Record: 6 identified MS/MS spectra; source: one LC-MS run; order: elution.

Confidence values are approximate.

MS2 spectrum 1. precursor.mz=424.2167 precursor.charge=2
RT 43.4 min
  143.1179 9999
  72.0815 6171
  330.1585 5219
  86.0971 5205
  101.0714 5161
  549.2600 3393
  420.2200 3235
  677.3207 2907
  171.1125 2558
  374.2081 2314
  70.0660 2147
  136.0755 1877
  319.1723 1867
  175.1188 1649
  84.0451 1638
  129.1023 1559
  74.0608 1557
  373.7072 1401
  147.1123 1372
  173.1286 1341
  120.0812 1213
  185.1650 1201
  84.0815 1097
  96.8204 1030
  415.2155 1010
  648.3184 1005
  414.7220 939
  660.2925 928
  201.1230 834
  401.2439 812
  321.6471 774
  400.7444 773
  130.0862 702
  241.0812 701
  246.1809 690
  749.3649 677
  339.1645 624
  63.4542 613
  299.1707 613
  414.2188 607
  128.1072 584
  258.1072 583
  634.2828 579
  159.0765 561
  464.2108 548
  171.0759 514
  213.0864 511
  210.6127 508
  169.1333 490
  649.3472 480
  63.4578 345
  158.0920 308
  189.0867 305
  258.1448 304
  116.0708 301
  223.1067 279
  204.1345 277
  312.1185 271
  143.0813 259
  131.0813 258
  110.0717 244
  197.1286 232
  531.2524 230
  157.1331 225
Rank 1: GLQETGSR
Probability correct: 98%
Share of listed intensity explained: 56% | Backbone bonds with an ion: 5 of 7
What each peak is:
mz,ion
175.1188,y1
319.1723,y3
420.2200,y4
210.6127,y4(2+)
549.2600,y5
677.3207,y6
339.1645,y6(2+)
171.1125,b2
299.1707,b3
158.0920,y1-NH3
531.2524,y5-H2O
660.2925,y6-NH3
330.1585,y6-H2O(2+)
143.1179,a2
415.2155,precursor-H2O(2+)
131.0813,internal TG-CO
159.0765,internal TG
258.1072,internal QE
74.0608,Imm-T
84.0451,Imm-E-H2O
86.0971,Imm-L/I
101.0714,Imm-Q

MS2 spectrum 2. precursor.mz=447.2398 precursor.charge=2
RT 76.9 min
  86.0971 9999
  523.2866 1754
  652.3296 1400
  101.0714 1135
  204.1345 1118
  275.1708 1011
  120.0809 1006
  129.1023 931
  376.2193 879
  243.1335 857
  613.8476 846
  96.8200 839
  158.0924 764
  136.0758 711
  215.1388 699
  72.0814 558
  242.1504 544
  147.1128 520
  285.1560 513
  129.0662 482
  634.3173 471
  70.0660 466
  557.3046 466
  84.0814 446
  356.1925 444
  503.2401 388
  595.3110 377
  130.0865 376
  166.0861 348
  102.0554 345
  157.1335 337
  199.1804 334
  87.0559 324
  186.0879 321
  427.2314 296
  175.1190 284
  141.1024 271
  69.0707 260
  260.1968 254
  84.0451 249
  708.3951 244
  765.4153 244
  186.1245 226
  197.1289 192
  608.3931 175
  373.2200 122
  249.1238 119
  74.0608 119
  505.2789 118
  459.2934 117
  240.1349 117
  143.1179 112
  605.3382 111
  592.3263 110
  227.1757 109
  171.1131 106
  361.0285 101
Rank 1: QGVDAYIK
Probability correct: 95%
Share of listed intensity explained: 48% | Backbone bonds with an ion: 5 of 7
What each peak is:
mz,ion
147.1128,y1
260.1968,y2
708.3951,y6
765.4153,y7
186.0879,b2
285.1560,b3
129.1023,y1-H2O
130.0865,y1-NH3
101.0714,a1
158.0924,a2
72.0814,Imm-V
84.0451,Imm-Q-NH3
84.0814,Imm-K-NH3
86.0971,Imm-L/I
136.0758,Imm-Y

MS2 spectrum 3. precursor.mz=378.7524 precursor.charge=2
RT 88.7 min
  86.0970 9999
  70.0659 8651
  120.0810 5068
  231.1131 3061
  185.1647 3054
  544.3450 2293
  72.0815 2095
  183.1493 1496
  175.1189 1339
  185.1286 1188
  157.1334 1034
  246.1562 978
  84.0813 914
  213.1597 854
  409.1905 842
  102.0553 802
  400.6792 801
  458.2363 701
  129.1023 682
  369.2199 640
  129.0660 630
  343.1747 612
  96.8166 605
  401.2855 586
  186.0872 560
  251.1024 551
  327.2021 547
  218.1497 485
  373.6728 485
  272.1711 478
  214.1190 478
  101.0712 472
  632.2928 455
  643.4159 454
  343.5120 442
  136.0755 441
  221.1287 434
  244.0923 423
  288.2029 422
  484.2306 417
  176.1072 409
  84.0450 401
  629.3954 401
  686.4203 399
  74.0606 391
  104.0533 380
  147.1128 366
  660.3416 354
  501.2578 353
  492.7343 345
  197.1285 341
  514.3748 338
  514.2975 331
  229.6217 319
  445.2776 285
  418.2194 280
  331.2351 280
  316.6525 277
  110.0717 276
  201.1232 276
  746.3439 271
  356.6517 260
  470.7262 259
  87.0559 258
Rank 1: LVVNLAK
Probability correct: 99%
Share of listed intensity explained: 36% | Backbone bonds with an ion: 6 of 6
What each peak is:
mz,ion
147.1128,y1
218.1497,y2
331.2351,y3
445.2776,y4
544.3450,y5
643.4159,y6
213.1597,b2
129.1023,y1-H2O
201.1232,y2-NH3
185.1647,a2
327.2021,internal VNL
72.0815,Imm-V
84.0813,Imm-K-NH3
86.0970,Imm-L/I
87.0559,Imm-N

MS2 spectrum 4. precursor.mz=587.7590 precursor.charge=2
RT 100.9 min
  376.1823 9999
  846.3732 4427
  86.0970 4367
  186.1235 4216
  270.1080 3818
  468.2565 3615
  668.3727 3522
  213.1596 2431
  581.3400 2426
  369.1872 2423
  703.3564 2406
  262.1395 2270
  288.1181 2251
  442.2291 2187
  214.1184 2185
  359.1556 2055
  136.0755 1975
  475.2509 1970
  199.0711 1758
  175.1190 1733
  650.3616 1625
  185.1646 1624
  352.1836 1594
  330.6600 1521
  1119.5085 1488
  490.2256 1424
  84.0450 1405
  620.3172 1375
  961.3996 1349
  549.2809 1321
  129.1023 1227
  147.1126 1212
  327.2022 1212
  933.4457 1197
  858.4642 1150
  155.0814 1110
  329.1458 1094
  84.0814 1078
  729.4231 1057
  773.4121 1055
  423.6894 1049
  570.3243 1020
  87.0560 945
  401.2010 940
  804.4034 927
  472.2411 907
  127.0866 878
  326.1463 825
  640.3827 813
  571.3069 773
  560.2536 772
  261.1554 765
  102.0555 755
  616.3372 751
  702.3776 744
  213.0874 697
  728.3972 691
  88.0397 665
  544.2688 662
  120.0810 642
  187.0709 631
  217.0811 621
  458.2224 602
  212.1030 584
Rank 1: NVDPGDWTDR
Probability correct: 90%
Share of listed intensity explained: 17% | Backbone bonds with an ion: 3 of 9
What each peak is:
mz,ion
175.1190,y1
846.3732,y7
423.6894,y7(2+)
961.3996,y8
214.1184,b2
329.1458,b3
87.0560,a1
186.1235,a2
88.0397,Imm-D

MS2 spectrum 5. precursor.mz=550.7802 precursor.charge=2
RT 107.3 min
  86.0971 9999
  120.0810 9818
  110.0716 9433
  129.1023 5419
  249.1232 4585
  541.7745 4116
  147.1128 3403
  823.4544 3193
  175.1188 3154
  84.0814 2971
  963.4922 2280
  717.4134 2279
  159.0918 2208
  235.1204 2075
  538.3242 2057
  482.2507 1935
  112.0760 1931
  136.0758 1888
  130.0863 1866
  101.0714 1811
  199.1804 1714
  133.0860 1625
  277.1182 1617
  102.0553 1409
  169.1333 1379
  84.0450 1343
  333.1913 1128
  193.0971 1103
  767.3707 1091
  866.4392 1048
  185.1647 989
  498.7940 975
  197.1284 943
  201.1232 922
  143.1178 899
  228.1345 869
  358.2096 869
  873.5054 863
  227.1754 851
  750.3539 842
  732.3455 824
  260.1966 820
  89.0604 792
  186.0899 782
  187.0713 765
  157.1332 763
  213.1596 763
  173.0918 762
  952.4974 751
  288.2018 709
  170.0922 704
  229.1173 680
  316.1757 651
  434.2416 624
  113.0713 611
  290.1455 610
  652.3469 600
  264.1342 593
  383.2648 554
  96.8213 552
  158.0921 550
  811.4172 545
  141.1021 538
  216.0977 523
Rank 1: HPVDFATWK
Probability correct: 99%
Share of listed intensity explained: 45% | Backbone bonds with an ion: 7 of 8
What each peak is:
mz,ion
147.1128,y1
333.1913,y2
434.2416,y3
652.3469,y5
767.3707,y6
866.4392,y7
963.4922,y8
482.2507,y8(2+)
235.1204,b2
129.1023,y1-H2O
130.0863,y1-NH3
316.1757,b3-H2O
750.3539,b7-H2O
541.7745,precursor-H2O(2+)
84.0814,Imm-K-NH3
110.0716,Imm-H
120.0810,Imm-F
159.0918,Imm-W

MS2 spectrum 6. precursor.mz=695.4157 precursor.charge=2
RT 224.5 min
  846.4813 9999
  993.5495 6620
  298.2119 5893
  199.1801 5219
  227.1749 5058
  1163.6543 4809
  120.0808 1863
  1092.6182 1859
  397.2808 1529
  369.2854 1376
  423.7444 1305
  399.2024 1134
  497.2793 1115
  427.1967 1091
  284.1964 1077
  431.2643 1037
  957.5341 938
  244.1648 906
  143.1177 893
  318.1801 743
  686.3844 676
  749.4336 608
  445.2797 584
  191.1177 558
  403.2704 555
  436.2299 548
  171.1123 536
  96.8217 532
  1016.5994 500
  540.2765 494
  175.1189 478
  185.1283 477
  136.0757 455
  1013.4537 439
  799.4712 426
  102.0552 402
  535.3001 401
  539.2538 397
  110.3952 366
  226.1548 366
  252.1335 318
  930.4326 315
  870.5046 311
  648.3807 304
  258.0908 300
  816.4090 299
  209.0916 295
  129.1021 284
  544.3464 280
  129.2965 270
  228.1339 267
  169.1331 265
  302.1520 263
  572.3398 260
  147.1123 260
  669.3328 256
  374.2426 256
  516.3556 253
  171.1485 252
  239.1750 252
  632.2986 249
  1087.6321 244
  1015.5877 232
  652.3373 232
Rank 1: IIAVFPTLVFGGR
Probability correct: 99%
Share of listed intensity explained: 77% | Backbone bonds with an ion: 9 of 12
What each peak is:
mz,ion
175.1189,y1
436.2299,y4
535.3001,y5
648.3807,y6
749.4336,y7
846.4813,y8
423.7444,y8(2+)
993.5495,y9
497.2793,y9(2+)
1092.6182,y10
1163.6543,y11
227.1749,b2
298.2119,b3
397.2808,b4
544.3464,b5
199.1801,a2
369.2854,a4
516.3556,a5
143.1177,internal AV-CO
171.1123,internal AV
185.1283,internal IA
284.1964,internal IAV
318.1801,internal AVF
431.2643,internal IAVF
120.0808,Imm-F

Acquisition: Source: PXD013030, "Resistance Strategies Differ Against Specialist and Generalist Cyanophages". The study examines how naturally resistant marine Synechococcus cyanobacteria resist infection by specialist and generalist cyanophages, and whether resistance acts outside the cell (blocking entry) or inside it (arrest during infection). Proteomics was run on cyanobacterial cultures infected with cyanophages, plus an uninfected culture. Sample conditions: organism: Synechococcus; treatment: uninfected. Digestion was done with trypsin. Setup: Q Exactive, HCD.